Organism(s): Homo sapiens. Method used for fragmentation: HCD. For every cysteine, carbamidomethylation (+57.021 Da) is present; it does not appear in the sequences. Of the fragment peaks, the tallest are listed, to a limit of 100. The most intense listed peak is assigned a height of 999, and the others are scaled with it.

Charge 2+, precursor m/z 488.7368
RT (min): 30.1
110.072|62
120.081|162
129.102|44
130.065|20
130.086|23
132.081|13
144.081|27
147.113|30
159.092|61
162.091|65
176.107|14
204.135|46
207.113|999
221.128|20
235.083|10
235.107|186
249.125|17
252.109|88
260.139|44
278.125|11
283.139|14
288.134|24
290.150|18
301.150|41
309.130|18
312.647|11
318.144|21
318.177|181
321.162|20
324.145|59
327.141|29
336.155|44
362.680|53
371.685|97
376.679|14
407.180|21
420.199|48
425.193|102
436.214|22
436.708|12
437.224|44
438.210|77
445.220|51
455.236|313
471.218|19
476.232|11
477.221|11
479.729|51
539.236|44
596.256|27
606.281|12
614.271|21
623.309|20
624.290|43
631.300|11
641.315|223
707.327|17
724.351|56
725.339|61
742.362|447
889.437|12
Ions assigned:
y(1) 147.11
y(2) 204.14
y(3) 318.18
y(4) 455.24
y(5) 641.32
y(5)++ 321.16
y(6) 742.36
y(6)++ 371.69
y(7) 889.44
y(7)++ 445.22
b(2) 235.11
b(3) 336.16
y(1)-H2O 129.10
y(1)-NH3 130.09
y(3)-NH3 301.15
y(4)-H2O 437.22
y(4)-NH3 438.21
y(5)-NH3 624.29
y(5)-NH3++ 312.65
y(6)-H2O 724.35
y(6)-NH3 725.34
y(6)-H2O++ 362.68
y(7)-H2O++ 436.21
y(7)-NH3++ 436.71
b(3)-H2O 318.14
a(2) 207.11
precursor-H2O++ 479.73
int. FT-CO 221.13
int. FT 249.13
int. HN 252.11
int. TW-CO 260.14
int. TW 288.13
int. HNG 309.13
int. WH 324.15
int. TWH-H2O 407.18
int. TWH 425.19
int. TWHN 539.24
immonium H 110.07
immonium F 120.08
immonium W 159.09
Candidate: SFTWHNGK [confident, 99%]
Mods: none | Formula: C45H61N13O12 | Monoisotopic mass: 975.4563 Da | Precursor mass error: +2.8 ppm | Backbone bonds with an ion: 7 of 7 | From protein: Angiopoietin-related protein 2 (ANGPTL2, Q9UKU9) | Protein's organism: Homo sapiens | Precursor neutral mass: 975.459 Da | Residues whose order the peaks leave open: none